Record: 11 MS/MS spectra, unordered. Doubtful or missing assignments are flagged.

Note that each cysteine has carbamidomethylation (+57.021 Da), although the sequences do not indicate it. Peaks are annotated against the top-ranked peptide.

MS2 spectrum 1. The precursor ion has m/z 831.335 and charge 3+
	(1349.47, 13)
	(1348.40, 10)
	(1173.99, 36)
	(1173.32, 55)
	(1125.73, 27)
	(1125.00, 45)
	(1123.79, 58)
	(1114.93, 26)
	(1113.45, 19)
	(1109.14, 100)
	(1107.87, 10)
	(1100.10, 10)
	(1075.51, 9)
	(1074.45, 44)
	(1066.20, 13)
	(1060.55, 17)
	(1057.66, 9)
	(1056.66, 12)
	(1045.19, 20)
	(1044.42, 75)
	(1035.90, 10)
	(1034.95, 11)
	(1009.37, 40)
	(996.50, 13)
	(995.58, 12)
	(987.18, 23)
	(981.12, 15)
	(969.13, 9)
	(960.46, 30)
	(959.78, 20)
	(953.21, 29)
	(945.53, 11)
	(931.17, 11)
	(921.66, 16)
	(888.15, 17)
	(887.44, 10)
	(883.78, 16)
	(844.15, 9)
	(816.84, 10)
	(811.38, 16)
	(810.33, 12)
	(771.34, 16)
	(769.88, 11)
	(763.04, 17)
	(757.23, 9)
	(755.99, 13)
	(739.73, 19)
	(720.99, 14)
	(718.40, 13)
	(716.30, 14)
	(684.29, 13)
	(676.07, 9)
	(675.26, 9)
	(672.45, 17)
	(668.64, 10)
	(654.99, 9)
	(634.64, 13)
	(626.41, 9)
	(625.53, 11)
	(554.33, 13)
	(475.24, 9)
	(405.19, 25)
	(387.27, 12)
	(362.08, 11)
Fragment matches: no assignments
Peptide matches: no confident match
Neutral mass: 2490.983 Da

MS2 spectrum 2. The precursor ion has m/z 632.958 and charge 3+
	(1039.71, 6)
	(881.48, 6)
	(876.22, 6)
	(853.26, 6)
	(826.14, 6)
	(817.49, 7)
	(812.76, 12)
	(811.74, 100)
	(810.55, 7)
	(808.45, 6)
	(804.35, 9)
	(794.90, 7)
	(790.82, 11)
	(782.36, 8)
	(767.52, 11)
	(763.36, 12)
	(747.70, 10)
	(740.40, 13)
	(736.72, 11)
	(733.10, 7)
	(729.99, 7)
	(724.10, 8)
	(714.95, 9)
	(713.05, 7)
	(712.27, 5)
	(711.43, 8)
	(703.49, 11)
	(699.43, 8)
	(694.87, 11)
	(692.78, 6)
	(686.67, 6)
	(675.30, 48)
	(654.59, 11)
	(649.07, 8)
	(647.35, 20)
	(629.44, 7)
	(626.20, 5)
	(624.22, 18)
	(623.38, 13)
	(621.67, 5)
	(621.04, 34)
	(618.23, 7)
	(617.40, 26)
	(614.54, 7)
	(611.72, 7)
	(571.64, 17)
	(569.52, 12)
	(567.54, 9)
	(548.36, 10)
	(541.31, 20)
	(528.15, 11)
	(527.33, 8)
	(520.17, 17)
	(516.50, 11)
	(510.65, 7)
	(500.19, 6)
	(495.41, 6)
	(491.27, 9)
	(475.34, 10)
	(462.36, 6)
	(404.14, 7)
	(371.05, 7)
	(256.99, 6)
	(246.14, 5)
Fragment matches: no assignments
Peptide matches: no confident match
Neutral mass: 1895.852 Da

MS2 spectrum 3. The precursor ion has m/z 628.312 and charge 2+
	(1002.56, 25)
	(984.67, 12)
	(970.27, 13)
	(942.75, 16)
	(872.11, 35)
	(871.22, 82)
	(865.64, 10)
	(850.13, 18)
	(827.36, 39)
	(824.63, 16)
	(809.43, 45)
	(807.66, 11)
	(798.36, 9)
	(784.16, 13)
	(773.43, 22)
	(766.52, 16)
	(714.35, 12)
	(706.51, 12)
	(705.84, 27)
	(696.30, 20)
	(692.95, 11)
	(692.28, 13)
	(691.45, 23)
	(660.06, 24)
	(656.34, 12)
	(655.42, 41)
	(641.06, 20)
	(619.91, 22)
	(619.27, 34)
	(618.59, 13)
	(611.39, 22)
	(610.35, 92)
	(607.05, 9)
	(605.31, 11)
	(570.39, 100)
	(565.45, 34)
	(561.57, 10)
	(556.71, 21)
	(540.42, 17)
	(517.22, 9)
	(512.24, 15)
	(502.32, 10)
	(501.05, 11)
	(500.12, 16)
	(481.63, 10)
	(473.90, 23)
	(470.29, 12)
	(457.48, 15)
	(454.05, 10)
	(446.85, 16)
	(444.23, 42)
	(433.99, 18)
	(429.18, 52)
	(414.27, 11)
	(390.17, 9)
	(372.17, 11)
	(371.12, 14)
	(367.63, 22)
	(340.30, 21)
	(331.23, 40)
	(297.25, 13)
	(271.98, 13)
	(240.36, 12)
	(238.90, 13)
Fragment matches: y3+ (429.18); y5+ (655.42); y6+ (784.16); y7+ (871.22); b3+ (271.98); b7+ (714.35); b8+ (827.36); y3-H3PO4+ (331.23); y4-H3PO4+ (444.23); y7-H3PO4+ (773.43); b7-H2O+ (696.30); b8-H2O+ (809.43); precursor-H2O++ (619.27); y5+ 13C (656.34); y7+ 13C (872.11)
Peptide matches:
- GTLLSELLDS(ph)K, firm, 98%
Neutral mass: 1254.609 Da

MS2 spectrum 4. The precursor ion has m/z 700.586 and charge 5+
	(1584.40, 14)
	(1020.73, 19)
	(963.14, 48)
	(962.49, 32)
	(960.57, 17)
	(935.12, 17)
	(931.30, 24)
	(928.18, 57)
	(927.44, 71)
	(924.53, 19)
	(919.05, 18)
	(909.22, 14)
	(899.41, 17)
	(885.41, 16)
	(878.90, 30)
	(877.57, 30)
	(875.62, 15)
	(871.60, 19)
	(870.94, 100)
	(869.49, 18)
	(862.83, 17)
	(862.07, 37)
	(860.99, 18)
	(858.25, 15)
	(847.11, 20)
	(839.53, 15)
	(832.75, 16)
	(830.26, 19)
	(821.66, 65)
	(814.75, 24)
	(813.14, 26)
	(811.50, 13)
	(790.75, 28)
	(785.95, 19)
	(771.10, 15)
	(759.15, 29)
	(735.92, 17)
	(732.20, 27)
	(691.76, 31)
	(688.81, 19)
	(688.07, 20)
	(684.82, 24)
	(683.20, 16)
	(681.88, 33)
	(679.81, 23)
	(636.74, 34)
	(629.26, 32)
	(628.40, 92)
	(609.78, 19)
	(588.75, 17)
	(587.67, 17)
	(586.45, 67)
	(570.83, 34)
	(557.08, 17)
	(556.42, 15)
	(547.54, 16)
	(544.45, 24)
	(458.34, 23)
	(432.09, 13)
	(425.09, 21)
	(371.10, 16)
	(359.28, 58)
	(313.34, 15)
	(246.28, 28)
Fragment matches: no assignments
Peptide matches: none found
Neutral mass: 3497.894 Da

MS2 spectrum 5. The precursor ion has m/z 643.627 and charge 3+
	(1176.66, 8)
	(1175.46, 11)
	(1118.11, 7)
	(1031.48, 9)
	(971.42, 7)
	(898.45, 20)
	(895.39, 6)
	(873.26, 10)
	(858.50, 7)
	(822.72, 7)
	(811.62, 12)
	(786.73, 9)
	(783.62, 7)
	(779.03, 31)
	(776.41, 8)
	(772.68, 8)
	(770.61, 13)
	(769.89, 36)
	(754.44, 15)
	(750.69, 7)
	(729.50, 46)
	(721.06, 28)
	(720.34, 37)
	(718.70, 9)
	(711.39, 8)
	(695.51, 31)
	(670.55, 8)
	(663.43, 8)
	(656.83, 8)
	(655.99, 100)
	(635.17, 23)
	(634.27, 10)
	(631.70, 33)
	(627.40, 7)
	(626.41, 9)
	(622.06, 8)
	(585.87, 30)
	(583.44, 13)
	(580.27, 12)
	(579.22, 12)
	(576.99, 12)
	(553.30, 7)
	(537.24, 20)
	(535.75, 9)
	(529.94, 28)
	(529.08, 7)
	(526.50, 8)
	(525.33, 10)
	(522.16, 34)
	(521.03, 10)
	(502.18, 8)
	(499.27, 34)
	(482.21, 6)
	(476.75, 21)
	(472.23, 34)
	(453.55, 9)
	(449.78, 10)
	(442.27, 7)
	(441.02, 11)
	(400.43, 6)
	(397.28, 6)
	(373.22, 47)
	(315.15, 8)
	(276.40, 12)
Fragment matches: no assignments
Peptide matches: no peptide assigned
Neutral mass: 1927.859 Da

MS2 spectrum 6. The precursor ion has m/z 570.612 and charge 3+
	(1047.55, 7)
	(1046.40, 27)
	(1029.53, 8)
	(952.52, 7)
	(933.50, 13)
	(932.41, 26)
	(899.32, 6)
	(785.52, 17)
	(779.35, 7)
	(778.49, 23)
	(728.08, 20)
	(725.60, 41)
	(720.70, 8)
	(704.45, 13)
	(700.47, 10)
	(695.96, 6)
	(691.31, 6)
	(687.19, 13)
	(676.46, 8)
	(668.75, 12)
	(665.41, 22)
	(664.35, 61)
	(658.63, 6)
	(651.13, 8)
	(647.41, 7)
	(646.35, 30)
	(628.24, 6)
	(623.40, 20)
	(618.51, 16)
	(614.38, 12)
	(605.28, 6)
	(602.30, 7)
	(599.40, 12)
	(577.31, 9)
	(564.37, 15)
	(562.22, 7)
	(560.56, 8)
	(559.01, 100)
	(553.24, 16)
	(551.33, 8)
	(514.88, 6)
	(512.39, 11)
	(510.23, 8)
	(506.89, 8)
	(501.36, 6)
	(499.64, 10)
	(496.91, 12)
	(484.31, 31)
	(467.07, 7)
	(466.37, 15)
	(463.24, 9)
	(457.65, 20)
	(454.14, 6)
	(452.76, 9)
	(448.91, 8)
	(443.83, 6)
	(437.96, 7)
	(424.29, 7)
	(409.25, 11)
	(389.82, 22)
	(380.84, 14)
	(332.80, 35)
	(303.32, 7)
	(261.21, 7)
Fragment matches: no assignments
Peptide matches: none found
Neutral mass: 1708.814 Da

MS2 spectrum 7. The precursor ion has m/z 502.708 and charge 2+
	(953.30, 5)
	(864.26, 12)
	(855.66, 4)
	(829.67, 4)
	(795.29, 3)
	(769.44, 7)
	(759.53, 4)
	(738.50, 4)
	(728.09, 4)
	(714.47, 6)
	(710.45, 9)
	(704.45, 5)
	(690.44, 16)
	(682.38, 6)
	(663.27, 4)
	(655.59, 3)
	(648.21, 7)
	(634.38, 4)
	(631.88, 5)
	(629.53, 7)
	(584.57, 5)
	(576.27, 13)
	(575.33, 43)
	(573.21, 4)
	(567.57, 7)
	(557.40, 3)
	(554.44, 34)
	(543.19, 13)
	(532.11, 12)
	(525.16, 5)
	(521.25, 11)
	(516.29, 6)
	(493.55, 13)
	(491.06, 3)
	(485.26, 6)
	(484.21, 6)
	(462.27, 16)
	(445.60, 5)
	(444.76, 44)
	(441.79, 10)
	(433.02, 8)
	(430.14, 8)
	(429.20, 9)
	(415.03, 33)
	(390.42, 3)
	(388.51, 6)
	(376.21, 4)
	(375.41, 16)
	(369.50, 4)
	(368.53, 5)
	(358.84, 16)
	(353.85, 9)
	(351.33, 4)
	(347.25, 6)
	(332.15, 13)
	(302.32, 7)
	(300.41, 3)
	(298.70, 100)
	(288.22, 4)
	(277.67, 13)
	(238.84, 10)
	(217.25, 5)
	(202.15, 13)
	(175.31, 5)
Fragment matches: y1+ (175.31); y2+ (288.22); y3+ (375.41); y4+ (462.27); y5+ (575.33); y6+ (690.44); b3+ (430.14); b4+ (543.19); y5-H2O+ (557.40); b2-H3PO4+ (217.25); b3-H3PO4+ (332.15); b4-H2O+ (525.16); b5-H3PO4+ (532.11); precursor-H2O++ (493.55); y5+ 13C (576.27)
Peptide matches:
- S(ph)M(ox)DISSLR, good, 90%
Neutral mass: 1003.401 Da

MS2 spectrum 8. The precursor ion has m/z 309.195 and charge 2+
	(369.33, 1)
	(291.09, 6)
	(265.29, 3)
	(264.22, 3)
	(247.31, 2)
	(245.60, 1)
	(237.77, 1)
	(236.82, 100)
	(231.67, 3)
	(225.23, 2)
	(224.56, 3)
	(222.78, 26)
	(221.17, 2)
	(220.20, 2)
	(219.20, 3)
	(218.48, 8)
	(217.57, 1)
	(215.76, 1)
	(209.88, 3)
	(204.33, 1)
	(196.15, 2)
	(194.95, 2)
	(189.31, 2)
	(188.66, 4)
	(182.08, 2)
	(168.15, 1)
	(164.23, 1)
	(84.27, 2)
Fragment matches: no assignments
Peptide matches: unassigned
Neutral mass: 616.375 Da

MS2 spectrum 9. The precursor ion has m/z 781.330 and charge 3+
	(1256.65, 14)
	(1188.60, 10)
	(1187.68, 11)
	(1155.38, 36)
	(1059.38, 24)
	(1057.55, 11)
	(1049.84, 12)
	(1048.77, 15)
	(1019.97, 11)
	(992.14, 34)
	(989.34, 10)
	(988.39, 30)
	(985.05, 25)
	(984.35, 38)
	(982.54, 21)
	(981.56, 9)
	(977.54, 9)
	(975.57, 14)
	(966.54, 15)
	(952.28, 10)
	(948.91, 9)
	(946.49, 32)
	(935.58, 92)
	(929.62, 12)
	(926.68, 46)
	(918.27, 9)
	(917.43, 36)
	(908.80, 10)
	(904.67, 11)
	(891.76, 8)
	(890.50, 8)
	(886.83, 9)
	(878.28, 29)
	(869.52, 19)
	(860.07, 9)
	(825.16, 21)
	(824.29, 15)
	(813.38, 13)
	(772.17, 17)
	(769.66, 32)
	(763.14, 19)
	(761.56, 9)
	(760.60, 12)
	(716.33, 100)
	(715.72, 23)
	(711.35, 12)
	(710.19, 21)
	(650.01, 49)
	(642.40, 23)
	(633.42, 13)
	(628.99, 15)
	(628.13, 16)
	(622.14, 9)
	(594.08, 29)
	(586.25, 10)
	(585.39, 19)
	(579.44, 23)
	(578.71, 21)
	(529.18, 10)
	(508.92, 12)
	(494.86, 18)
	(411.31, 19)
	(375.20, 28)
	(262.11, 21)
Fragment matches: no assignments
Peptide matches: none found
Neutral mass: 2340.968 Da

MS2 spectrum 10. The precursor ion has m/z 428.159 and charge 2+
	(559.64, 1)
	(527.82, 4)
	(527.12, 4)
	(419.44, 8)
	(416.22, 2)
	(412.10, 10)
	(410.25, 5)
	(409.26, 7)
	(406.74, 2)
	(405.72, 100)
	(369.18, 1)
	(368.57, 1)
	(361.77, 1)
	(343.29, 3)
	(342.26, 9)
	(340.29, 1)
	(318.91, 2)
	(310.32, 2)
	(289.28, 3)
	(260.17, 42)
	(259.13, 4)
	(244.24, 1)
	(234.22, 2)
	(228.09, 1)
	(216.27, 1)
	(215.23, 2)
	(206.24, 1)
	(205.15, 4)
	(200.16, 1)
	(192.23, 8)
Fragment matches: no assignments
Peptide matches: no peptide assigned
Neutral mass: 854.303 Da

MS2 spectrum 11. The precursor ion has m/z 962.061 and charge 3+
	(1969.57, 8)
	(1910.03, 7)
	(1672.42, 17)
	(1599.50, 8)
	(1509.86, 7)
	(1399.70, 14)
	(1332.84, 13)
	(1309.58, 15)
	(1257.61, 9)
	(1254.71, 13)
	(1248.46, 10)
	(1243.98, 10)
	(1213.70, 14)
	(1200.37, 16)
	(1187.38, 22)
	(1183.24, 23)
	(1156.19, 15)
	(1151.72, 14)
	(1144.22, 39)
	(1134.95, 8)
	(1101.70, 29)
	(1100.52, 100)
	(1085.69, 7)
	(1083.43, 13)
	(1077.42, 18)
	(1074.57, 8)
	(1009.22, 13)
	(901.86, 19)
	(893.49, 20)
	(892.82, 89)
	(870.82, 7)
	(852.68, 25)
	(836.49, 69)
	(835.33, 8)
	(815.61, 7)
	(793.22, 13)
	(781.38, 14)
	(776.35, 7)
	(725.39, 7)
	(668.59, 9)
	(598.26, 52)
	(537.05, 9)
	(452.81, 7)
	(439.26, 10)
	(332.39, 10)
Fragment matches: no assignments
Peptide matches: unassigned
Neutral mass: 2883.161 Da

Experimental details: The study asks which phosphorylation events depend on the kinase TAR1 in Chlamydomonas reinhardtii under photoautotrophic nitrogen-deficient conditions with air containing 5% CO2. Wild type, the tar1-1 mutant and a third line (C1, probably a complemented line) were sampled at 0, 0.5 and 6 h, with four replicates each, for phosphoproteomics. The digesting enzyme was trypsin. The mass spectrometer used for acquisition was LTQ Orbitrap. Fragment tolerance: 0.5 m/z.